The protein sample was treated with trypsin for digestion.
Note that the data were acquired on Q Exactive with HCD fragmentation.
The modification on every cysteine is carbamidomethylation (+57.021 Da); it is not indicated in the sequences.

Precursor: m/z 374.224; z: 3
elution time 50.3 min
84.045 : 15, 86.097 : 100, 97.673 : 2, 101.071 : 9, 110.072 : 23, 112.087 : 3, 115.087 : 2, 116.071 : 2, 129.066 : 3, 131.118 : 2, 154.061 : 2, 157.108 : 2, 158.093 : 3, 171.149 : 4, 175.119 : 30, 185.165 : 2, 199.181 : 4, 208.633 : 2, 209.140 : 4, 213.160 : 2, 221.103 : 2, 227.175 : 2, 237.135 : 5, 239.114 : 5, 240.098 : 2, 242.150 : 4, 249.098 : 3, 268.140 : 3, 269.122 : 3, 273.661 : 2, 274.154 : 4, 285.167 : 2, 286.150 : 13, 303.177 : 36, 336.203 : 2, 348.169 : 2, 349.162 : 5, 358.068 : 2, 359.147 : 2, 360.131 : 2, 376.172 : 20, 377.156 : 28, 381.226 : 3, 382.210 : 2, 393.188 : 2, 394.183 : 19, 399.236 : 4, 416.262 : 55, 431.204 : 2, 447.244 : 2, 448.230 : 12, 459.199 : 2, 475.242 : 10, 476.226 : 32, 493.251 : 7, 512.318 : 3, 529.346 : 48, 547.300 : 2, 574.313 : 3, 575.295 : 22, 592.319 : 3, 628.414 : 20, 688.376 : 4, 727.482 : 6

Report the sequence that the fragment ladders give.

The precursor ion at m/z 374.224 carries charge 3+, so its neutral mass is 1119.650 Da.

For the y series, read from the C-terminus and start from water plus a proton (19.018):
y1 175.119: +156.101 = R
y2 303.177: +128.058 = Q
y3 416.262: +113.085 = L/I
y4 529.346: +113.084 = L/I
y5 628.414: +99.068 = V
y6 727.482: +99.068 = V
Gap between the last y ion and the whole peptide (MH+): 393.18 = a gap (residues unknown)

Take a proton (1.007) as the start and read the b series from the N-terminus:
b(n) 394.183: +393.176 = a gap (residues unknown)
b(n) 493.251: +99.068 = V
b(n) 592.319: +99.068 = V

Reading, N- to C-terminus: [393.176 Da]VVLLQR (unresolved stretches are given as masses). L stands for leucine or isoleucine, which have the same mass.

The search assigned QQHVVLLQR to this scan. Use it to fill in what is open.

The gap of 393.176 is QQH, calculated 393.176.
The peptide's calculated mass is 1119.651 Da.

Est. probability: 99%
Fragment ions: 175.12 is y1 | 303.18 is y2 | 416.26 is y3 | 208.63 is y3++ | 529.35 is y4 | 628.41 is y5 | 727.48 is y6 | 394.18 is b3 | 493.25 is b4 | 592.32 is b5 | 157.11 is y1-H2O | 158.09 is y1-NH3 | 285.17 is y2-H2O | 286.15 is y2-NH3 | 399.24 is y3-NH3 | 512.32 is y4-NH3 | 239.11 is b2-H2O | 240.10 is b2-NH3 | 376.17 is b3-H2O | 377.16 is b3-NH3 | 475.24 is b4-H2O | 476.23 is b4-NH3 | 574.31 is b5-H2O | 575.30 is b5-NH3 | 688.38 is b6-NH3 | 101.07 is a1 | 185.17 is int(VL-CO) | 199.18 is int(LL-CO) | 209.14 is int(HV-CO) | 213.16 is int(VL) | 227.18 is int(LL) | 237.14 is int(HV) | 242.15 is int(LQ) | 336.20 is int(HVV) | 84.05 is imm. Q-NH3 | 86.10 is imm. L/I | 110.07 is imm. H | 112.09 is imm. R-NH3